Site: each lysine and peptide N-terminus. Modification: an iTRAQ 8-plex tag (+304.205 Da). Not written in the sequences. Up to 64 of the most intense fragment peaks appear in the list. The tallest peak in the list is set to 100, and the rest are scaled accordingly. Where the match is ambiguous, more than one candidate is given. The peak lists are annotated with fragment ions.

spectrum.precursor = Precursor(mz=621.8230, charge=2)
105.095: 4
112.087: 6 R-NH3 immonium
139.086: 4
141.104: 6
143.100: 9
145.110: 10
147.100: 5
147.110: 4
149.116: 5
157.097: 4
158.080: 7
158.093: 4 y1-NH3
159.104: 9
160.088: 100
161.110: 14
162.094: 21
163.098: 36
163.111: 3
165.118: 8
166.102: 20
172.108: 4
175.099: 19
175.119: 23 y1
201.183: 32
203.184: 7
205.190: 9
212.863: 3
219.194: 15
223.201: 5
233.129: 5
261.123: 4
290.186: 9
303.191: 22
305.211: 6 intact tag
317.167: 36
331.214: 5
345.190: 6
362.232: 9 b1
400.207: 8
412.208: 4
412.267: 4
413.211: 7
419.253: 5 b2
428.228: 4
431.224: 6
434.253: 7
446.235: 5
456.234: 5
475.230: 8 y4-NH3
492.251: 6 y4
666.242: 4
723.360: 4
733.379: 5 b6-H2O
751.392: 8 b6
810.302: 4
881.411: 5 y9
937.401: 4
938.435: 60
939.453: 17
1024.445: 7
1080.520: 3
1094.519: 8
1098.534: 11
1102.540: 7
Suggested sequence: GGTGSSPYGR
Match confidence: 0.90
Other contenders: n/a
PTMs: only the fixed ones
Molecular formula: C45[13C]7H83N16[15N]O18
Calculated monoisotopic mass: 1241.6307 Da
Precursor mass error: +0.6 ppm
Taxon: Acanthochromis polyacanthus
Observed mass: 1241.631 Da

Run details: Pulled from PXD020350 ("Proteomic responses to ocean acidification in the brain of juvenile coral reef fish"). Sample source (organism): Acanthochromis polyacanthus. Sample details: material: whole brain; time: juvenile, 5 weeks old; extract: protein, tryptic peptides, SCX fractionated; mixed channels: control and elevated CO2 (short-term, long-term, inter-generational) for sensitive and tolerant parental phenotypes. Digested with trypsin. For these measurements the instrument was Q Exactive HF.